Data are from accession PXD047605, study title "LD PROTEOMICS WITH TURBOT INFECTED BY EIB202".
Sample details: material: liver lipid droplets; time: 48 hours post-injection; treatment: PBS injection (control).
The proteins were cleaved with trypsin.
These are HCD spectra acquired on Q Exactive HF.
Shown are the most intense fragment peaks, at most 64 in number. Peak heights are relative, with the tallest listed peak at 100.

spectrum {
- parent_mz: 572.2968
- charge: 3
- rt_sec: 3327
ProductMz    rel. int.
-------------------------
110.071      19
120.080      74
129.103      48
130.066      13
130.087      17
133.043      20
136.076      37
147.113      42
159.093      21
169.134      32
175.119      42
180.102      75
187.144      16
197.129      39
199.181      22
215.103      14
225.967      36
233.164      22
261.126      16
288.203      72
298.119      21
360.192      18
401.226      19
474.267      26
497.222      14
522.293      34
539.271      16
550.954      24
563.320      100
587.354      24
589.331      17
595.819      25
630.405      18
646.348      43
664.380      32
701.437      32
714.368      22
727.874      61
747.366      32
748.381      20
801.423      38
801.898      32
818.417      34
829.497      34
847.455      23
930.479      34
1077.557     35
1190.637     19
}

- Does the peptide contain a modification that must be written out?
  Yes; oxidation on M2.

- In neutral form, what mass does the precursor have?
  Take the m/z, subtract 1.00728, multiply what remains by 3, and you get 1713.869 Da.

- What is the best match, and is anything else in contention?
  IM(ox)YTIFEHTFQIR [probable, 90%]

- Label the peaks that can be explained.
  imm H = 110.07, imm F = 120.08, imm Y = 136.08, y1 = 175.12, b2-CH4SO = 197.13, b2 = 261.13, y2 = 288.20, b3-CH4SO = 360.19, y6²⁺ = 401.23, y8²⁺ = 539.27, y4 = 563.32, y9²⁺ = 595.82, y10²⁺ = 646.35, y5 = 664.38, y11²⁺ = 727.87, y6 = 801.42, y7 = 930.48, y8 = 1077.56, y9 = 1190.64

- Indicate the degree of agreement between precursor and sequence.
  The calculated m/z equals 572.2922; accordingly, the error equals +8.0 ppm.

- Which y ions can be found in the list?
  y1, y2, y4, y5, y6, y7, y8, y9, y10 and y11.

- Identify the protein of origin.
  Glycine--tRNA ligase (F2P81_019153, A0A6A4RYW4), residues 512 to 524; the same sequence is also encoded elsewhere (other genes: 1).